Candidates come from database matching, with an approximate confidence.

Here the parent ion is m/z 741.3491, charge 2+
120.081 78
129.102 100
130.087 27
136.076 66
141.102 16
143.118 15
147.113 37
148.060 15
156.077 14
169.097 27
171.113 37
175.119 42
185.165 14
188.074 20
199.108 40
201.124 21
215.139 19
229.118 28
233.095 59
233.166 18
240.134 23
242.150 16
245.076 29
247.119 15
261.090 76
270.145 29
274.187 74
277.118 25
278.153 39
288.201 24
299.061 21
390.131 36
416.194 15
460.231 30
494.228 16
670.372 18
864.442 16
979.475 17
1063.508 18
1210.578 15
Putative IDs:
#1 MEEIDKEISEMK (0.99)
Mods: none; Formula: C61H104N14O24S2; Calculated mass: 1480.6789 Da; Intensity explained: 34%; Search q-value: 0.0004; Protein: Actin-related protein 2/3 complex subunit 4 (Arpc4, P59999); Specificity: one end was not made by the enzyme
Matched peaks: 129.102 y1-H2O; 130.087 y1-NH3; 147.113 y1; 233.095 a2; 261.090 b2; 278.153 y2; 390.131 b3; 494.228 y4; 864.442 y7; 979.475 y8

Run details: This sample is of Mus musculus origin. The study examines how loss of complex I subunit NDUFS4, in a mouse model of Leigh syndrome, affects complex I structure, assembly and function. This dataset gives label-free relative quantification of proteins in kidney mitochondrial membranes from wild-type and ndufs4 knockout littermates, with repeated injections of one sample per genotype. Sample details: material: kidney mitochondrial membranes; genotype: Ndufs4 knockout (-/-); health: Leigh syndrome model; time: age 4-5 weeks. Proteolytic enzyme: trypsin. Instrument = Q Exactive HF; fragmentation = HCD.